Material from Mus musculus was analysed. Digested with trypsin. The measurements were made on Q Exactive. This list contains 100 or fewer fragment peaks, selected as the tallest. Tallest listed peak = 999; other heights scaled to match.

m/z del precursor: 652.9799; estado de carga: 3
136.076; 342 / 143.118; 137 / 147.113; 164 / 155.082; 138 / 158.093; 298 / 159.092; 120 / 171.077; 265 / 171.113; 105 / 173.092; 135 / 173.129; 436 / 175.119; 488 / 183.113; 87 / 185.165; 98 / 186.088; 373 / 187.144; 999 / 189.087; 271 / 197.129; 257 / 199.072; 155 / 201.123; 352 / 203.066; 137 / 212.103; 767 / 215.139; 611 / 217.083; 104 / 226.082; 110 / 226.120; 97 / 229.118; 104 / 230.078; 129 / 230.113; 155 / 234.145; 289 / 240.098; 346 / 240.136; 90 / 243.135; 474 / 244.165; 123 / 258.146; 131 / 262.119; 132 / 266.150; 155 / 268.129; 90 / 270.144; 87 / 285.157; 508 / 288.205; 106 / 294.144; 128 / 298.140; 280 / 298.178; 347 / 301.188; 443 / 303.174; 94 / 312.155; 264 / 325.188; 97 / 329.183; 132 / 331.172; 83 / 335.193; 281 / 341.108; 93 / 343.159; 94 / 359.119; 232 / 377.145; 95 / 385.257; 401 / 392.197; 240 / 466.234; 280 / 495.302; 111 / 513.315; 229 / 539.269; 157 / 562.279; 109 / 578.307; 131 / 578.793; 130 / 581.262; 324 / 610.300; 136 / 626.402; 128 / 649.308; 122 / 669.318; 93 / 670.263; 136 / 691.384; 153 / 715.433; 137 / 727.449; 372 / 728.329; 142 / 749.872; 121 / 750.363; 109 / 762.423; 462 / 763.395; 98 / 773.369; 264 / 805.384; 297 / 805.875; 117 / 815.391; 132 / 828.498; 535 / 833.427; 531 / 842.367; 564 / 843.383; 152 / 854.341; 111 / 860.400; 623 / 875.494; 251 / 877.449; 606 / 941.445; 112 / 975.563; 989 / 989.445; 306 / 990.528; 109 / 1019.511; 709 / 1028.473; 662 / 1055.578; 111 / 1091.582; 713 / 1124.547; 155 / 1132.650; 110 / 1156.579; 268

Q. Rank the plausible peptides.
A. ESLENDLKSVNFDMTSK [99%]

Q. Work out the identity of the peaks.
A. 147.113 y1; 159.092 y3-H2O 2+; 189.087 a2; 199.072 b2-H2O; 217.083 b2; 234.145 y2; 312.155 b3-H2O; 335.193 y3; 466.234 y4; 578.793 y10 2+; 581.262 y5; 670.263 b6-H2O; 728.329 y6; 749.872 y13 2+; 805.384 y14-H2O 2+; 805.875 y14-NH3 2+; 842.367 y7; 941.445 y8; 1028.473 y9; 1156.579 y10

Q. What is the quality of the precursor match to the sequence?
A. The m/z should be 652.9788 in theory, so the error is +1.7 ppm.

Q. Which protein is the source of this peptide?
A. Programmed cell death 6-interacting protein (Pdcd6ip, Q9WU78), residues 567 to 583.

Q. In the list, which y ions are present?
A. y1, y2, y3, y4, y5, y6, y7, y8, y9, y10 and y13.

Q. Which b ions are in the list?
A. b2.